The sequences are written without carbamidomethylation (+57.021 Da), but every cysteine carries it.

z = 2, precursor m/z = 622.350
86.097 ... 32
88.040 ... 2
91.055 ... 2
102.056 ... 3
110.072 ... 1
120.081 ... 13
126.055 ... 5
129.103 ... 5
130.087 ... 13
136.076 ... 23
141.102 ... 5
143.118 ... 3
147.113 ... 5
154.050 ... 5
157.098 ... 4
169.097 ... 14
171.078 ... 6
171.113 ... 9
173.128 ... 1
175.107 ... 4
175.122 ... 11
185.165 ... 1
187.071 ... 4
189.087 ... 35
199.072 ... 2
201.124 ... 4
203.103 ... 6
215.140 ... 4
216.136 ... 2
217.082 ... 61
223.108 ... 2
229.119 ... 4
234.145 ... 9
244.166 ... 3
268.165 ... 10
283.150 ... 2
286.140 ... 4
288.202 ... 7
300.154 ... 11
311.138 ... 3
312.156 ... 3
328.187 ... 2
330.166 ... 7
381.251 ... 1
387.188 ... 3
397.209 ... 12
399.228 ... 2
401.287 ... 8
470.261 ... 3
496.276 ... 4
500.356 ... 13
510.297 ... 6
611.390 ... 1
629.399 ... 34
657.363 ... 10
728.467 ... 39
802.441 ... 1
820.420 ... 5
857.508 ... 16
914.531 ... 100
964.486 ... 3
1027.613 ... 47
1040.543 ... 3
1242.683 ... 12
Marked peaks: 86.097 [L/I immonium] | 102.056 [E immonium] | 143.118 [internal LG-CO] | 171.113 [internal LG] | 175.122 [y1] | 187.071 [internal GE] | 189.087 [a2] | 199.072 [b2-H2O] | 201.124 [internal EV-CO] | 217.082 [b2] | 229.119 [internal EV] | 286.140 [internal GEV] | 288.202 [y2] | 300.154 [internal ELG] | 312.156 [b3-H2O] | 328.187 [internal VEV] | 330.166 [b3] | 387.188 [b4] | 401.287 [y3] | 500.356 [y4] | 611.390 [y5-H2O] | 629.399 [y5] | 728.467 [y6] | 857.508 [y7] | 914.531 [y8] | 1027.613 [y9]
Peptide candidates:
#1 SELGEVEVLLR: 0.99
Mods: none; Molecular formula: C54H94N14O19; Calculated monoisotopic mass: 1242.6820 Da; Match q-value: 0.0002; Protein: Transport protein USO1 (SMACR_09359, A0A8S8ZFR5); Protein positions: 1206-1216; Protein's organism: Sordaria macrospora

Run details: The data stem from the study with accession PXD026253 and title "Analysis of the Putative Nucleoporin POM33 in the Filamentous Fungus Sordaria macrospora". Sample source (organism): Sordaria macrospora. Mycelium grown 3 d in liquid BMM; anti-TagRFP-T immunoprecipitation on Protein G Dynabeads; SDS-PAGE, lanes cut into 4 pieces, tryptic in-gel digestion, C18 StageTips; nanoLC C18 94 min gradient, Q Exactive HF, top10 HCD DDA; MaxQuant LFQ. Protease: trypsin. Spectra from Q Exactive HF. The peak lists were processed by MaxQuant, which moves fragments of known charge to their 1+ m/z.